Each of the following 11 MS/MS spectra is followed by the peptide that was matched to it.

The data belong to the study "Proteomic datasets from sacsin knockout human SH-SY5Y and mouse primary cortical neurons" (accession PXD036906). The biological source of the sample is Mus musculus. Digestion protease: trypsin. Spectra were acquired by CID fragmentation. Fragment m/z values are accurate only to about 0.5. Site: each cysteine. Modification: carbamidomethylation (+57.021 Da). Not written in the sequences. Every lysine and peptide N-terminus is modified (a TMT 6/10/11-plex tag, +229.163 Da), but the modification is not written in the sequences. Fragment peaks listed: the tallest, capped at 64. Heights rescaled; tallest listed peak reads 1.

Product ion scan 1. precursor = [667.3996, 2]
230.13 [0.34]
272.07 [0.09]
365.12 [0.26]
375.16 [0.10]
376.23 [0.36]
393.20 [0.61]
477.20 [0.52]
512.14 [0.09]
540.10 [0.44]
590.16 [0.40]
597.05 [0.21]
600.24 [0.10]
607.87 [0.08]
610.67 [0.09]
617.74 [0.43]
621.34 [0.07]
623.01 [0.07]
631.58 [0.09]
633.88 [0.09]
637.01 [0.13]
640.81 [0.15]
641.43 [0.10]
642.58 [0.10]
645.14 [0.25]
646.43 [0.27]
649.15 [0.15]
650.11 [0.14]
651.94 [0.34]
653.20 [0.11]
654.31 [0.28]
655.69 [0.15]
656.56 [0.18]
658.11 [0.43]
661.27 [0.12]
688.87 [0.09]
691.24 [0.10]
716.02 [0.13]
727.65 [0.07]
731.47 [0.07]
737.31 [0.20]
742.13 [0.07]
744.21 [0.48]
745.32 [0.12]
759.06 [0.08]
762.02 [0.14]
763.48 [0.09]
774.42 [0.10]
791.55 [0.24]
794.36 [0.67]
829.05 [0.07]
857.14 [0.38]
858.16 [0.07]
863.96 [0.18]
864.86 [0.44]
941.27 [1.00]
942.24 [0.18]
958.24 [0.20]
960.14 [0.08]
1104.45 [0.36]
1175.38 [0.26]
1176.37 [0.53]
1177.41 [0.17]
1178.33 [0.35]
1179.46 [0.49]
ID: YFGFITK 99%
PTMs: only the fixed ones
Explained intensity: 45%
Precursor neutral mass: 1332.785 Da
Order taken from the database: none
Marked peaks:
a1 365.12
y1 376.23
b1 393.20
y2 477.20
a2 512.14
b2 540.10
y3 590.16
b3 597.05
precursor-H2O++ 658.11
y4 737.31
b4 744.21
b4 M+1 745.32
y5 794.36
b5 857.14
b5 M+1 858.16
y6 941.27
y6 M+1 942.24
b6 958.24

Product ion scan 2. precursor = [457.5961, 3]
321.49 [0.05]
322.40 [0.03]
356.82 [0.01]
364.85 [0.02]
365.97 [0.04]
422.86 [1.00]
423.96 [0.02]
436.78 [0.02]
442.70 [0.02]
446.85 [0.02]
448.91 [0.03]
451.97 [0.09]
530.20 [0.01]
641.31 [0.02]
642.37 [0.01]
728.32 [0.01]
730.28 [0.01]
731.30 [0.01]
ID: HYLSPQQLR 90%
PTMs: only the fixed ones
Explained intensity: 14%
Precursor neutral mass: 1369.766 Da
Order taken from the database: H1-S4, P5-R9
Marked peaks:
y5++ 321.49
b4++ 365.97
precursor-H2O+++ 451.97
y5 641.31

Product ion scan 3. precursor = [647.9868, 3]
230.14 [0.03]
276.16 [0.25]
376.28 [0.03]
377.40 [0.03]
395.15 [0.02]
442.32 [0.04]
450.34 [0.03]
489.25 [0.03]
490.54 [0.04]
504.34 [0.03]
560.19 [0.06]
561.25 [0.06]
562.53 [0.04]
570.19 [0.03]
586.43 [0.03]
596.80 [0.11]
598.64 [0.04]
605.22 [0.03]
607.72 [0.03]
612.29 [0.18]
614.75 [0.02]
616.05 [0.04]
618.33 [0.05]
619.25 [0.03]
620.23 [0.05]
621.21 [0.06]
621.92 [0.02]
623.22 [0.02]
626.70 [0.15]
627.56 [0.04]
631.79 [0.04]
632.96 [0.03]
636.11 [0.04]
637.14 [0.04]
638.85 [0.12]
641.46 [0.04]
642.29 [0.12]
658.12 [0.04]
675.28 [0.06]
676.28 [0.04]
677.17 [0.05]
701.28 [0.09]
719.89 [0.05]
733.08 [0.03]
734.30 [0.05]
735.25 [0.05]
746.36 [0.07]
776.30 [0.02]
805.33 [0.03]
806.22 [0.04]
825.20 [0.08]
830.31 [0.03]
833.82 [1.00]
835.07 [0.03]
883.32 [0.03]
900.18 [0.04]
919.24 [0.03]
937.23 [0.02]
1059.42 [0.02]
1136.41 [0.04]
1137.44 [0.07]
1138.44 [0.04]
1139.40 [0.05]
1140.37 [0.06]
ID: LGGEDETQHNQLDTR 99%
PTMs: only the fixed ones
Explained intensity: 47%
Precursor neutral mass: 1940.939 Da
Order taken from the database: L1-E4, T7-Q8, N10-Q11, L12-D13, T14-R15
Marked peaks:
y2 276.16
y7++ 442.32
y4 504.34
b4 586.43
y10-H2O++ 612.29
precursor-H2O+++ 642.29
b5 701.28
b11++ 719.89
y6 746.36
b13-H2O++ 825.20
b6 830.31
b13++ 833.82
y7 883.32
b8 1059.42

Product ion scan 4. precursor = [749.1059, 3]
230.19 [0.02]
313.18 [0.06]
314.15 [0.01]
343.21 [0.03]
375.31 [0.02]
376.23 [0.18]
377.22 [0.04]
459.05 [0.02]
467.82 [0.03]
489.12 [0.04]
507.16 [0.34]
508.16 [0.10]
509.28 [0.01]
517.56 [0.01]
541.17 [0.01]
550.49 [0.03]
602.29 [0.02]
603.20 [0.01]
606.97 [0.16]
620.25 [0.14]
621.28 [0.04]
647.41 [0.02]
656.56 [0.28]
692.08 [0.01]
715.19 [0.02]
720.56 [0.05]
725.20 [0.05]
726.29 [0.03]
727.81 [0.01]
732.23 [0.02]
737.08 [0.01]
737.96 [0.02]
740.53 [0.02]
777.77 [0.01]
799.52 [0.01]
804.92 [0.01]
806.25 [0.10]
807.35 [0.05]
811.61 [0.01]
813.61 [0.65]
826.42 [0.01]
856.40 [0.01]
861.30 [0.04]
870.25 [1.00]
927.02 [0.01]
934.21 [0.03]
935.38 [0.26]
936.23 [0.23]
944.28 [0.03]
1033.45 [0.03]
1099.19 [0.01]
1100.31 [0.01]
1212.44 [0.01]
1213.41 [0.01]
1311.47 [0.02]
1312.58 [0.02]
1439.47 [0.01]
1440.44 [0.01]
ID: IPSVVTGTDIVQWLMK 99%
PTMs: only the fixed ones
Explained intensity: 81%
Precursor neutral mass: 2244.296 Da
Order taken from the database: P2-V5, T6-D9
Marked peaks:
b1 343.21
y1 376.23
y1 M+1 377.22
y5++ 467.82
y2-H2O 489.12
y2 507.16
y2 M+1 508.16
b9++ 550.49
b10++ 606.97
y3 620.25
y3 M+1 621.28
b11++ 656.56
b12++ 720.56
b5 725.20
y4 806.25
y4 M+1 807.35
b13++ 813.61
b14++ 870.25
y5 934.21
b15++ 935.38
y6 1033.45

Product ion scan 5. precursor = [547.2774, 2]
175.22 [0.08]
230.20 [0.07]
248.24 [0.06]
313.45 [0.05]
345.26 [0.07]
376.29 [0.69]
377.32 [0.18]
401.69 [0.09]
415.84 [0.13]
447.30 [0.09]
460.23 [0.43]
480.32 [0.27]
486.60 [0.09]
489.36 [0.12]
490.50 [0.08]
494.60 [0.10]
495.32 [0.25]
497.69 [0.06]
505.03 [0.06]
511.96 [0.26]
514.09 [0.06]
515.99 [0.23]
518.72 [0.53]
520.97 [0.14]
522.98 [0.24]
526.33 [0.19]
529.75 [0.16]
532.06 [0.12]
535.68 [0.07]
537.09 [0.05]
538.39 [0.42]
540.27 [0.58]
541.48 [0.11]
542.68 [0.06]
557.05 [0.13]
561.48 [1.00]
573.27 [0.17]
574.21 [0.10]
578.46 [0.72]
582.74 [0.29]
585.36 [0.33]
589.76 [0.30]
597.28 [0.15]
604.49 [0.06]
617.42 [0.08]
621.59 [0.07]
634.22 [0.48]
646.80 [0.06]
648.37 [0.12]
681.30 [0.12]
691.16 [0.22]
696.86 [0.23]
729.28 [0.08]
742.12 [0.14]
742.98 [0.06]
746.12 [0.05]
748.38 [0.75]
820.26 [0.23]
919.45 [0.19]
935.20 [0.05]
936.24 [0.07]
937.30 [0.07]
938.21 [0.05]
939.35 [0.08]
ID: DDSSWVR 90%
PTMs: only the fixed ones
Explained intensity: 15%
Precursor neutral mass: 1092.540 Da
Order taken from the database: D2-W5
Marked peaks:
y1 175.22
b1 345.26
y3 or b2 460.23
precursor-H2O++ 538.39
y5 or b4 634.22
b5 820.26
b6 919.45

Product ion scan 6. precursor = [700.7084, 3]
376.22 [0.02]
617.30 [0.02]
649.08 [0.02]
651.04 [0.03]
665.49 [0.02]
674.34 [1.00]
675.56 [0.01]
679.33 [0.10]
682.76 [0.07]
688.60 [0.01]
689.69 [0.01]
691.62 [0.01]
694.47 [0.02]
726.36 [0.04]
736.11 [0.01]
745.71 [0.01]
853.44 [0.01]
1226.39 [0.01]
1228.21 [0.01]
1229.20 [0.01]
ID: EVSELSETFISGSEK 90%
PTMs: only the fixed ones
Explained intensity: 79%
Precursor neutral mass: 2099.103 Da
Order taken from the database: E1-E4, L5-S6, E7-I10, G12-K15
Marked peaks:
b9-H2O++ 617.30
b4 674.34
b10++ 682.76
precursor-H2O+++ 694.47
b11++ 726.36
y9 1226.39

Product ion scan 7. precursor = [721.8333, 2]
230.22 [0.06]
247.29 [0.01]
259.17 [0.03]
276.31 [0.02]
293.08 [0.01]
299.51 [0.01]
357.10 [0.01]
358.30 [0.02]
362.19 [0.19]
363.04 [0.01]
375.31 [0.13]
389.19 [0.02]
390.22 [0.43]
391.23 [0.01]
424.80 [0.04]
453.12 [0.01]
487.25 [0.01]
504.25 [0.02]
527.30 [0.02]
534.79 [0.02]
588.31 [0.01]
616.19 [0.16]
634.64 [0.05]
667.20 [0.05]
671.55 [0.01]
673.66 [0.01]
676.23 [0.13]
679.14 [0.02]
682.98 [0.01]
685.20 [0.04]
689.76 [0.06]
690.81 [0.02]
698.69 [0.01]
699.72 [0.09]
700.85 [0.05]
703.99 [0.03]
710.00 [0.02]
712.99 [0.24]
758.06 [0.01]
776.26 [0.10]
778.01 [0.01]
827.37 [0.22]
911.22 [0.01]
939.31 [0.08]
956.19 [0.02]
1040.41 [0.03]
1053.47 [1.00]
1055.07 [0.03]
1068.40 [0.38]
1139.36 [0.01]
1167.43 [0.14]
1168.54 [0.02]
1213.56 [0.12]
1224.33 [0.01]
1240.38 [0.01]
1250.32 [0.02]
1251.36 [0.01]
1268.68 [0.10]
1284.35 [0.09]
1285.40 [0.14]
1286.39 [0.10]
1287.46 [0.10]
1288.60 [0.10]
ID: CPECYEVTR 99%
PTMs: only the fixed ones
Explained intensity: 67%
Precursor neutral mass: 1441.652 Da
Order taken from the database: P2-E3
Marked peaks:
y2-NH3 259.17
a1 362.19
y3 375.31
b1 390.22
b1 M+1 391.23
y4 504.25
b3 616.19
y5 667.20
precursor-H2O++ 712.99
b4 776.26
y6 827.37
b5 or y7-NH3 939.31
a6 1040.41
y8 1053.47
b6 1068.40
b7 1167.43
b7 M+1 1168.54
b8 1268.68

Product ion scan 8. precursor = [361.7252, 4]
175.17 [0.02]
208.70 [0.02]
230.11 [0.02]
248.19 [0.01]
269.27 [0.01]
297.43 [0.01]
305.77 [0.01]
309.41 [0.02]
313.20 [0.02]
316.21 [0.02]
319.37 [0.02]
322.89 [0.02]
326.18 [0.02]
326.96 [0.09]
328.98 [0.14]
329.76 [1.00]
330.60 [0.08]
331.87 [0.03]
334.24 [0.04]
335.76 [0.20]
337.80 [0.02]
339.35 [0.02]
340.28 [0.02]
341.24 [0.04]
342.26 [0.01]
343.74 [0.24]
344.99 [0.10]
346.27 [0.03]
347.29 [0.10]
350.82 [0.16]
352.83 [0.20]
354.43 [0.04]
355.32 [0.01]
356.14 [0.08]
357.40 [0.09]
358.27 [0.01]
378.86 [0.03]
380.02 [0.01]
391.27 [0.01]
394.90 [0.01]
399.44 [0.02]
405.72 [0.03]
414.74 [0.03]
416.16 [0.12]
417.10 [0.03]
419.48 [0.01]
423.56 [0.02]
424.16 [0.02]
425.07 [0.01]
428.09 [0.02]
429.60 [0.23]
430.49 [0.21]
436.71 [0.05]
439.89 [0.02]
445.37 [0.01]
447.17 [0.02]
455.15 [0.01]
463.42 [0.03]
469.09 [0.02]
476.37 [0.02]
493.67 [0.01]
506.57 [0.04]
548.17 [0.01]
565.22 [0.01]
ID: KTPSRPGSR 95%
PTMs: only the fixed ones
Explained intensity: 43%
Precursor neutral mass: 1442.872 Da
Order taken from the database: S4-R5, P6-R9
Marked peaks:
y4++ 208.70
y6++ 329.76
b5+++ 343.74
precursor-H2O++++ 357.40
y7++ 378.86
y4 416.16
y4 M+1 417.10
y8++ 429.60

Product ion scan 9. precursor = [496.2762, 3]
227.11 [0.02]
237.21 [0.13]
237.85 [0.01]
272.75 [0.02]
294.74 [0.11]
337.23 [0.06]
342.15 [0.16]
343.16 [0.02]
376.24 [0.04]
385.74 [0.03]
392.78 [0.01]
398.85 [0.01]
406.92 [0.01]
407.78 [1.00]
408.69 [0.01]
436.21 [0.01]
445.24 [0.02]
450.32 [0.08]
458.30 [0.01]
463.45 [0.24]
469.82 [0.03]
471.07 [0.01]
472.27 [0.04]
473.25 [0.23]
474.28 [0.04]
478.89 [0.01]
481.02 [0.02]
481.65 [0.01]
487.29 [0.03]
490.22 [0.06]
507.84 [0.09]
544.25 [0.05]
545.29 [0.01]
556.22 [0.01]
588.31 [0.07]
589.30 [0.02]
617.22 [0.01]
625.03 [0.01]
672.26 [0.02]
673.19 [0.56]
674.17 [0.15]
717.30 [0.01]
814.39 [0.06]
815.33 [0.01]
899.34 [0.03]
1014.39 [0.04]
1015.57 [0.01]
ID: SQVEPEDPK 99%
PTMs: only the fixed ones
Explained intensity: 86%
Precursor neutral mass: 1485.807 Da
Order taken from the database: S1-V3
Marked peaks:
y2++ 237.21
y3++ 294.74
b4++ 337.23
y1 376.24
b5++ 385.74
y5++ 407.78
b6++ 450.32
y6-H2O++ 463.45
y6++ 472.27
y2 473.25
y2 M+1 474.28
precursor-H2O+++ 490.22
b7++ 507.84
b3 544.25
b3 M+1 545.29
y3 588.31
y3 M+1 589.30
b4 673.19
b4 M+1 674.17
y4 717.30
y5 814.39
y5 M+1 815.33
b6 899.34
b7 1014.39
b7 M+1 1015.57

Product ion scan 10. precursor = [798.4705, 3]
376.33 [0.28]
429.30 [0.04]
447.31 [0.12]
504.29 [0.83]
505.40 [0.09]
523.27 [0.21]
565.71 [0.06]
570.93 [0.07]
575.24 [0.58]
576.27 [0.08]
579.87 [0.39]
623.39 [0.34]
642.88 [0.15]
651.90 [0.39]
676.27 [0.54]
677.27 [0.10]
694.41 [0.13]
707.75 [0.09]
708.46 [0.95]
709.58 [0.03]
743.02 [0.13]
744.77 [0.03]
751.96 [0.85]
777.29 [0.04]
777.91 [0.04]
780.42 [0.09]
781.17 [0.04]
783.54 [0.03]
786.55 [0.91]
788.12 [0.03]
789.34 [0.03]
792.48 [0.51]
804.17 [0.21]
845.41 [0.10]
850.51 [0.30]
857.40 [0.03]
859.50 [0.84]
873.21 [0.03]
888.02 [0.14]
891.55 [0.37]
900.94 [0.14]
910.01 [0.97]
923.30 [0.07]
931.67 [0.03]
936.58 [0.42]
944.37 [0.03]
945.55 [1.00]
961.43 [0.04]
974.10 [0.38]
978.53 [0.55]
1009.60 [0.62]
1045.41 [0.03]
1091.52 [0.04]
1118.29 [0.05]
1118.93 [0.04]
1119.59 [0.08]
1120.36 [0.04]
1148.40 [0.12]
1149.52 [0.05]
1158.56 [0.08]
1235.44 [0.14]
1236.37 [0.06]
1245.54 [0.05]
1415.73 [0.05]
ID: KGNVSTISGLSSQTAGAK 99%
PTMs: only the fixed ones
Explained intensity: 92%
Precursor neutral mass: 2392.390 Da
Order taken from the database: K1-V4
Marked peaks:
y1 376.33
y2 447.31
y3 504.29
y3 M+1 505.40
b6++ 523.27
y10-H2O++ 565.71
y4 575.24
y4 M+1 576.27
b7++ 579.87
b8++ 623.39
b9-H2O++ 642.88
b9++ 651.90
y5 676.27
y5 M+1 677.27
b10++ 708.46
b11-H2O++ 743.02
b11++ 751.96
b12-H2O++ 786.55
precursor-H2O+++ 792.48
y6 804.17
b13-H2O++ 850.51
b4 857.40
b13++ 859.50
y7 891.55
b14-H2O++ 900.94
b14++ 910.01
b15-H2O++ 936.58
b5 944.37
b15++ 945.55
y8-NH3 961.43
b16++ 974.10
y8 978.53
b17++ 1009.60
b6 1045.41
y9 1091.52
y10 1148.40
y10 M+1 1149.52
b7 1158.56
y11 1235.44
y11 M+1 1236.37
b8 1245.54
b10 1415.73

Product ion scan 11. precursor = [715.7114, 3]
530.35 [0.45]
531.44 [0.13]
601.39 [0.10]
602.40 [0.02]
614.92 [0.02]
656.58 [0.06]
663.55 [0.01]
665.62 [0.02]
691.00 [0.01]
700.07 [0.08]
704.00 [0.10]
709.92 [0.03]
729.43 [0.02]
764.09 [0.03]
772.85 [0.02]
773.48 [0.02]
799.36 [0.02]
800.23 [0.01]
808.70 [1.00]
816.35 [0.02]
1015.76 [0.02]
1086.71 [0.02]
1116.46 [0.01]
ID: QTAPGAEAEGSTSQAPGK 90%
PTMs: only the fixed ones
Explained intensity: 79%
Precursor neutral mass: 2144.112 Da
Order taken from the database: Q1-S13, A15-K18
Marked peaks:
y3 or b3 530.35
y4 601.39
y4 M+1 602.40
b13-H2O++ 700.07
precursor-H2O+++ 709.92
y5 729.43
b14-H2O++ 764.09
b14++ 772.85
y15++ or b15++ 808.70